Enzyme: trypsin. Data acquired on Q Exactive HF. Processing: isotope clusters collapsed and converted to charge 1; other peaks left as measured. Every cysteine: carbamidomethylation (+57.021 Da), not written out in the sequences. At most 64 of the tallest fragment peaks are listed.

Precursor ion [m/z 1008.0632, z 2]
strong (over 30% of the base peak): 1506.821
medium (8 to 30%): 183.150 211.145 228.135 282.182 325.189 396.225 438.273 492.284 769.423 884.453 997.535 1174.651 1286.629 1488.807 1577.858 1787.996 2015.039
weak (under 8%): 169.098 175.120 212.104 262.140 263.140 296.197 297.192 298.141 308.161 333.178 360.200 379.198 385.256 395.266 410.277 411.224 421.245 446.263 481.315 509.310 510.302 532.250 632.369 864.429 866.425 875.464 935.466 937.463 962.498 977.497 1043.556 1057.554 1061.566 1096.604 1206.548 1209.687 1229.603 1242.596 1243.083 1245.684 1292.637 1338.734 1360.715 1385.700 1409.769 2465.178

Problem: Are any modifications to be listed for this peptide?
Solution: The answer is no.

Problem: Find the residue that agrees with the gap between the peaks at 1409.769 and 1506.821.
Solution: A gap of 97.052 fits proline (P), residue mass 97.053.

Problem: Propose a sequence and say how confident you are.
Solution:
1) INPLAPAELVIDHSVIADK (very high)

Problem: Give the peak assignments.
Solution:
262.14	y2
333.18	y3
446.26	y4
632.37	y6
769.42	y7
884.45	y8
997.54	y9
1096.60	y10
1209.69	y11
1338.73	y12
1409.77	y13
1506.82	y14
1577.86	y15
1788.00	y17
228.14	b2
325.19	b3
438.27	b4
509.31	b5
1488.81	y14-H2O
308.16	b3-NH3
421.25	b4-NH3
492.28	b5-NH3
297.19	a3
410.28	a4
481.32	a5
169.10	internal AP
183.15	internal PL-CO
211.15	internal PL
212.10	internal NP
282.18	internal PLA
298.14	internal PAE
396.23	internal NPLA
411.22	internal PAEL